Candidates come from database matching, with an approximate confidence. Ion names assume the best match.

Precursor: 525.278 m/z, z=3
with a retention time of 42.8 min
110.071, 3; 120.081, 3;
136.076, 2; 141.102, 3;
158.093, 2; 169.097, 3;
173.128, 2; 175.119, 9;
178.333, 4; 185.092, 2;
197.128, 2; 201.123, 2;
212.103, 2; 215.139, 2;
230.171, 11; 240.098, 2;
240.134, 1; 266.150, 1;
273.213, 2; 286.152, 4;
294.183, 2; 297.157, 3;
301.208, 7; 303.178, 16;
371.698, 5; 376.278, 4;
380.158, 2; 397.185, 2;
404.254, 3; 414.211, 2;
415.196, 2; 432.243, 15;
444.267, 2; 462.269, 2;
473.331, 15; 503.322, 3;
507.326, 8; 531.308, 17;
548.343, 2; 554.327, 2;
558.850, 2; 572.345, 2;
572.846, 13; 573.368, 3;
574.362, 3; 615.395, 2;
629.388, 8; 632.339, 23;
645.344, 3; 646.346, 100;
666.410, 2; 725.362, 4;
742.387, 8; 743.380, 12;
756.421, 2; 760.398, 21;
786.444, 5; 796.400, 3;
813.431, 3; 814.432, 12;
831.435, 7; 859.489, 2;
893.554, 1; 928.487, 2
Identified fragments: 141.10 internal PA-CO, 158.09 y1-NH3, 169.10 internal PA, 173.13 internal TV-CO, 175.12 y1, 201.12 internal TV, 230.17 cleaved tag, 266.15 y4^2, 273.21 a1, 286.15 y2-NH3, 297.16 internal PAQ, 301.21 b1, 303.18 y2, 371.70 y6-H2O^2, 404.25 a2, 414.21 y3-H2O, 415.20 y3-NH3, 503.32 a3, 632.34 y5, 646.35 b4, 742.39 y6-H2O, 760.40 y6, 786.44 a6, 813.43 y7-H2O, 814.43 b6, 831.44 y7, 928.49 y8
Ranked matches:
#1 (+229.16)-AMVDPAQTVEQR	confident
Calculated mass: 1572.8133 Da
Explained intensity: 62%
Backbone bonds with an ion: 8 of 11
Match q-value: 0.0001
From protein: Carnitine O-palmitoyltransferase 1, liver isoform (CPT1A, P50416)
Location: 618-629
Organism: Homo sapiens

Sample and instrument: Sample: Homo sapiens. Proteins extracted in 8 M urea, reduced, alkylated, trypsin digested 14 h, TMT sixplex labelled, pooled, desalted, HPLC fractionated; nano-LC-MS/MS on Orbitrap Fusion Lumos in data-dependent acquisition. Experimental condition: material: cultured cells. Protease: trypsin. Instrument used: Orbitrap Fusion Lumos. Fragmentation used: HCD.